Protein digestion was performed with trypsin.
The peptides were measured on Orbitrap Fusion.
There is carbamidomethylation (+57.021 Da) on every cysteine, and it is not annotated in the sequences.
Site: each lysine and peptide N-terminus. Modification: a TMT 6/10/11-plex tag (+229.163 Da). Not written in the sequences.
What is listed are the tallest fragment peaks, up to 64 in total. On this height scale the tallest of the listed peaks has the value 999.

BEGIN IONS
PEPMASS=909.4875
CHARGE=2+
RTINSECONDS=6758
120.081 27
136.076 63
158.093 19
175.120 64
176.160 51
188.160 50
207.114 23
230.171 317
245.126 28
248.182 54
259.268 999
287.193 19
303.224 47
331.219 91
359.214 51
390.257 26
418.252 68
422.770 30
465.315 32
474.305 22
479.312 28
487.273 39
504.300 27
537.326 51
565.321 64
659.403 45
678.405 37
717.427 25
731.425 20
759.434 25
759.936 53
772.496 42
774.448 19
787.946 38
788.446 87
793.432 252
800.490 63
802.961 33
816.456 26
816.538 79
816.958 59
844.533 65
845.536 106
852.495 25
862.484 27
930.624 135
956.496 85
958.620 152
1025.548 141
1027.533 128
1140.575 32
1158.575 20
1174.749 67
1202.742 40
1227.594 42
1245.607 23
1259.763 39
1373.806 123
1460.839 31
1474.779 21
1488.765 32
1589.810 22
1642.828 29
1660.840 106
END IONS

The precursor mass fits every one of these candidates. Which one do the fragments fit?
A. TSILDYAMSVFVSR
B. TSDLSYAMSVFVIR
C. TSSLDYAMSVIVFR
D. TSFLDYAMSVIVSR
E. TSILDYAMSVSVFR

Candidate D.

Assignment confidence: near certain
Peaks accounted for: 175.12 = y(1), 474.31 = y(4), 862.48 = y(8), 1025.55 = y(9), 1140.58 = y(10), 331.22 = b(1), 418.25 = b(2), 565.32 = b(3), 678.41 = b(4), 793.43 = b(5), 956.50 = b(6), 1027.53 = b(7), 1158.58 = b(8), 1245.61 = b(9), 158.09 = y(1)-NH3, 245.13 = y(2)-NH3, 1227.59 = b(9)-H2O, 303.22 = a(1), 390.26 = a(2), 537.33 = a(3), 120.08 = immonium F, 136.08 = immonium Y, 230.17 = intact tag